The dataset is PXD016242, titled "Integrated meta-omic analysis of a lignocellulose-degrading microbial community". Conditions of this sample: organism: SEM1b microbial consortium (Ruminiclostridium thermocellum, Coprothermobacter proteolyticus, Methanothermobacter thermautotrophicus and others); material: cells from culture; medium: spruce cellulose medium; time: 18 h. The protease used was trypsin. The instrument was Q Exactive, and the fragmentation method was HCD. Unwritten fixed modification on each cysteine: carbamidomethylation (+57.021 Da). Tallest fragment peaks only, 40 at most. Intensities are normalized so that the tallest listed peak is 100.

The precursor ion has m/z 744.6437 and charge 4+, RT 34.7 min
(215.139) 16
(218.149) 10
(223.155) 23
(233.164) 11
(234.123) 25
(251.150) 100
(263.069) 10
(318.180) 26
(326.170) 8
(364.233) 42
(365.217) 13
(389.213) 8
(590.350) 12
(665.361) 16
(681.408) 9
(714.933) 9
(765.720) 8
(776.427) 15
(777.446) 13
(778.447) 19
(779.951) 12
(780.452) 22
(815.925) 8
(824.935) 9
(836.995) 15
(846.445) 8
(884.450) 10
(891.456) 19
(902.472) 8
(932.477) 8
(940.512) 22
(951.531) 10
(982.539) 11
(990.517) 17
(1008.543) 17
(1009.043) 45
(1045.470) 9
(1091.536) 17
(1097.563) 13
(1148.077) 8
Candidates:
1) LHLFGLLSDGGVHSHNTHLYGLLEFAK | 0.90
Calculated mass: 2974.5454 Da; Mass error: +0.1 ppm; Bond coverage: 8 of 26; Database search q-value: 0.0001; Precursor neutral mass: 2974.546 Da
Assignments: 218.149 is y2, 365.217 is y3, 777.446 is y7, 940.512 is y8, 1091.536 is y20++, 1148.077 is y21++, 765.720 is y21+++, 251.150 is b2, 364.233 is b3, 681.408 is b6, 884.450 is b17-H2O++, 223.155 is a2, 318.180 is LFG internal